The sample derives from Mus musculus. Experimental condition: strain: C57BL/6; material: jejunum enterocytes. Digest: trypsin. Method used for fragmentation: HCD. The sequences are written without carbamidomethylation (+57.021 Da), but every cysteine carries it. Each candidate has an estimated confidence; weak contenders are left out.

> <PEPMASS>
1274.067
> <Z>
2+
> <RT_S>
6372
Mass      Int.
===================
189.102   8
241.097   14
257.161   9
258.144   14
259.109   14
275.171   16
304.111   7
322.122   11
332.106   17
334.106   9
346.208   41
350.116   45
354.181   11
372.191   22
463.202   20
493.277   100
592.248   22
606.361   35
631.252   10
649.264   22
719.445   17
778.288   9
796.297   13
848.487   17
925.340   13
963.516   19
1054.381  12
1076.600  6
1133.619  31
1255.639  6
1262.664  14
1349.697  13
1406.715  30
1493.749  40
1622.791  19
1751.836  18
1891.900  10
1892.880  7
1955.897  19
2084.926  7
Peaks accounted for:
y2	275.171
y3	346.208
y4	493.277
y5	606.361
y6	719.445
y7	848.487
y8	963.516
y9	1076.600
y10	1133.619
y11	1262.664
y12	1349.697
y13	1406.715
y14	1493.749
y15	1622.791
y16	1751.836
y18	1955.897
y19	2084.926
b2	350.116
b3	463.202
b4	592.248
b5	649.264
b6	796.297
b7	925.340
b8	1054.381
y2-H2O	257.161
y2-NH3	258.144
y18-CH4SO	1891.900
b2-H2O	332.106
b5-H2O	631.252
b6-H2O	778.288
a2	322.122
internal EGM[+15.9949]	334.106
Shortlist:
1) [+42.0106]-FCLEGM[+15.9949]EESGSEGLDELIFAQK	fairly high
Modified residues: acetylation on the N-terminus and oxidation on M6 | Molecular formula: C109H167N25O41S2 | Cleavages seen: 19 of 21 | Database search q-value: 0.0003 | Organism: Mus musculus